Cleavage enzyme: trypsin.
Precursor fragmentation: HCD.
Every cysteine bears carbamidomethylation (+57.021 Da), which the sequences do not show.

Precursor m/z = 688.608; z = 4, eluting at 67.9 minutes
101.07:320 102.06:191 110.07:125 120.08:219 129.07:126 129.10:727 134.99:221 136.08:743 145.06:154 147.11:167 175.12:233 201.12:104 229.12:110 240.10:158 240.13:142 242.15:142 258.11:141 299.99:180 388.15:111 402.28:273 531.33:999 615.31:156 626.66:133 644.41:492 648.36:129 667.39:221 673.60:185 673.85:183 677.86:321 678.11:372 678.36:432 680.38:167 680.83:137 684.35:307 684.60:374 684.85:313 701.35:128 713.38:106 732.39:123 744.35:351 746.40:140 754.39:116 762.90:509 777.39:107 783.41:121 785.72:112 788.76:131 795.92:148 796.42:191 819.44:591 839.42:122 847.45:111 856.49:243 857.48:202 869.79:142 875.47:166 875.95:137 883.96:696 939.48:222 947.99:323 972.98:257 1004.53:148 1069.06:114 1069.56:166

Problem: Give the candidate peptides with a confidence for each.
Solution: {"[Carbamyl]-TNEKVELQELNDRFANYIEKVR": "99%"}

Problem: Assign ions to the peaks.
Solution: {"101.07": "Q immonium", "102.06": "E immonium", "120.08": "F immonium", "136.08": "Y immonium", "145.06": "b1", "175.12": "y1", "201.12": "VE-CO internal", "229.12": "VE internal", "240.10": "QE-H2O internal", "242.15": "LQ internal", "258.11": "QE internal", "388.15": "b3", "402.28": "y3", "531.33": "y4", "615.31": "b5", "644.41": "y5", "648.36": "y10^2+", "684.35": "p-NH3^4+", "684.60": "p-NH3^4+ iso1", "684.85": "p-NH3^4+ iso2", "744.35": "b6", "754.39": "y12-NH3^2+", "762.90": "y12^2+", "788.76": "y19^3+", "819.44": "y13^2+", "839.42": "b7-H2O", "869.79": "y21^3+", "883.96": "y14^2+", "939.48": "y15-NH3^2+", "947.99": "y15^2+", "972.98": "b16^2+", "1004.53": "y16^2+", "1069.06": "y17^2+", "1069.56": "y17^2+ iso1"}

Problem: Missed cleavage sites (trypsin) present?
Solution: The sequence shows 3: after K4, R13 and K20.

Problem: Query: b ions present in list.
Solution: b1, b3, b5, b6 and b16.

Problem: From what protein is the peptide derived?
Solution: Desmin (DES, P17661), residues 106 to 127.